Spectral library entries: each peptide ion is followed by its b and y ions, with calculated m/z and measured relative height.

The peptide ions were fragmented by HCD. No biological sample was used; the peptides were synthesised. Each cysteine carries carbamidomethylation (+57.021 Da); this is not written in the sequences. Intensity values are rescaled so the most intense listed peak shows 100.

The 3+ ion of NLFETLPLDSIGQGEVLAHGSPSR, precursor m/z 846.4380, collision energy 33
175.119: 12 y1
228.134: 43 b2
359.204: 20 y3
375.203: 36 b3
412.722: 2 y8++
446.236: 9 y4
503.257: 36 y5
504.245: 9 b4
605.293: 8 b5
619.318: 2 y12++
640.316: 37 y6
647.829: 15 y13++
704.371: 6 y14++
711.353: 35 y7
718.377: 4 b6
747.887: 11 y15++
805.400: 12 y16++
824.437: 28 y8
861.942: 4 y17++
910.469: 100 y18++
923.506: 21 y9
967.010: 12 y19++
1017.534: 3 y20++
1018.028: 7 b19++
1052.548: 12 y10
1082.056: 2 y21++
1109.570: 47 y11
1155.590: 7 y22++
1237.628: 14 y12
1294.650: 78 y13
1407.734: 11 y14
1494.766: 13 y15
1609.793: 11 y16
1722.877: 3 y17
1819.930: 10 y18

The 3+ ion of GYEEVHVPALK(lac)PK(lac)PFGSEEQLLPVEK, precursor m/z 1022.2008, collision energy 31
147.113: 21 y1
221.092: 4 b2
276.155: 9 y2
350.135: 10 b3
375.224: 7 y3
472.277: 100 y4
479.177: 1 b4
491.735: 5 b9++
578.246: 13 b5
585.361: 2 y5
614.825: 5 y11++
688.359: 4 y12++
696.862: 4 b12++
698.445: 7 y6
715.305: 12 b6
736.885: 29 y13++
796.920: 5 b13++
814.373: 58 b7
826.503: 3 y7
885.470: 20 y15++
911.426: 1 b8
918.980: 5 b15++
947.491: 4 b16++
955.546: 4 y8
1077.588: 1 y18++
1084.589: 9 y9
1095.547: 17 b10
1126.115: 3 y19++
1171.620: 6 y10
1228.642: 2 y11
1295.663: 22 b11
1472.763: 37 y13
1592.832: 8 b13
1769.932: 13 y15

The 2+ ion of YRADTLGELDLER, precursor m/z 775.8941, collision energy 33
175.119: 69 y1
304.162: 4 y2
320.172: 13 b2
389.198: 1 b7++
391.209: 3 b3
417.246: 87 y3
453.719: 2 b8++
506.236: 55 b4
510.261: 2 b9++
532.273: 6 y4
567.775: 4 b10++
607.283: 5 b5
616.312: 2 y11++
645.357: 19 y5
694.362: 3 y12++
720.367: 10 b6
774.399: 3 y6
777.389: 6 b7
831.421: 28 y7
906.432: 27 b8
944.505: 17 y8
1019.516: 9 b9
1045.552: 58 y9
1134.543: 100 b10
1160.579: 13 y10
1231.616: 43 y11
1247.627: 9 b11
1376.669: 27 b12

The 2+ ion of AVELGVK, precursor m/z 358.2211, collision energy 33
147.113: 100 y1
171.113: 47 b2
246.181: 27 y2
300.155: 38 b3
303.203: 68 y3
416.287: 41 y4
545.329: 62 y5
644.398: 10 y6

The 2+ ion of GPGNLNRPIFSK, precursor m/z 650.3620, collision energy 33
147.113: 62 y1
155.081: 25 b2
212.103: 15 b3
234.145: 100 y2
326.146: 15 b4
355.191: 6 b7++
381.213: 64 y3
403.717: 7 b8++
533.793: 9 b10++
544.814: 12 y9++
573.325: 9 y10++
591.350: 27 y5
621.851: 37 y11++
709.374: 36 b7
747.451: 16 y6
861.494: 52 y7
919.511: 55 b9
974.578: 42 y8
1066.579: 57 b10
1088.621: 24 y9
1145.643: 54 y10
1153.611: 25 b11

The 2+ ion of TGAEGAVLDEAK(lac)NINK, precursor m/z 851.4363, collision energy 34
147.113: 51 y1
159.076: 73 b2
230.114: 100 b3
261.156: 46 y2
487.215: 20 b6
488.283: 30 y4
1003.505: 33 y8
1116.589: 48 y9